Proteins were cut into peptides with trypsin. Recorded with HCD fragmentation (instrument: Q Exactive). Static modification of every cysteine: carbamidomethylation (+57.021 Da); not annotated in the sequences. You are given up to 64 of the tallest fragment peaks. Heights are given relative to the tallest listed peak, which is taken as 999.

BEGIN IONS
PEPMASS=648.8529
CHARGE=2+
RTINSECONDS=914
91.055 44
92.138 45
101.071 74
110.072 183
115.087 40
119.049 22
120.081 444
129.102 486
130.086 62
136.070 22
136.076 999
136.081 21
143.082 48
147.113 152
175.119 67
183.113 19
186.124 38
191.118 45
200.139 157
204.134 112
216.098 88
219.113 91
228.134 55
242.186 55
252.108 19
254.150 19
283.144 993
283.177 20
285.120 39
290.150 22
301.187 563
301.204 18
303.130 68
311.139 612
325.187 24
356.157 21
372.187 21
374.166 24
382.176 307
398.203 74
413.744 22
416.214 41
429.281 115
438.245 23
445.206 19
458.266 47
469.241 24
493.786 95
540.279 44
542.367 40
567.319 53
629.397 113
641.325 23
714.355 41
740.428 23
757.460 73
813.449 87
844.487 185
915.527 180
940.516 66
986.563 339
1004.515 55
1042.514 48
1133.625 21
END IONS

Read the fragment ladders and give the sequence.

Given a precursor m/z of 648.8529 and a charge of 2+, the neutral mass equals 1295.691 Da.

The y series goes from the C-terminus, and its starting value is water plus a proton (19.018):
y1 147.113: +128.095 = K
y2 204.134: +57.021 = G
y3 301.187: +97.053 = P
y4 429.281: +128.094 = K
y5 542.367: +113.086 = L/I
y6 629.397: +87.030 = S
y7 757.460: +128.063 = Q
y8 844.487: +87.027 = S
y9 915.527: +71.040 = A
y10 986.563: +71.036 = A
y11 1133.625: +147.062 = F
Final y -> MH+: 163.07 = Y

b fragments, read from the N-terminus, starting with one proton (1.007):
b2 311.139: +310.132 = a gap consistent with F + Y
b3 382.176: +71.037 = A

The peptide comes out as YFAASQSLKPGK, calculated mass 1295.687 Da. Telling L from I takes more than these masses.

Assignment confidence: very high, 99%
Peak assignments: 147.113 y1, 204.134 y2, 301.187 y3, 429.281 y4, 542.367 y5, 629.397 y6, 757.460 y7, 844.487 y8, 915.527 y9, 458.266 y9^2, 986.563 y10, 493.786 y10^2, 1133.625 y11, 567.319 y11^2, 311.139 b2, 382.176 b3, 129.102 y1-H2O, 130.086 y1-NH3, 186.124 y2-H2O, 283.177 y3-H2O, 740.428 y7-NH3, 413.744 y8-H2O^2, 283.144 a2, 115.087 AA-CO internal, 143.082 AA internal, 191.118 FA-CO internal, 216.098 SQ internal, 219.113 FA internal, 242.186 LK internal, 285.120 SQS-H2O internal, 290.150 FAA internal, 303.130 SQS internal, 374.166 ASQS internal, 416.214 SQSL internal, 101.071 imm(Q), 120.081 imm(F), 136.076 imm(Y)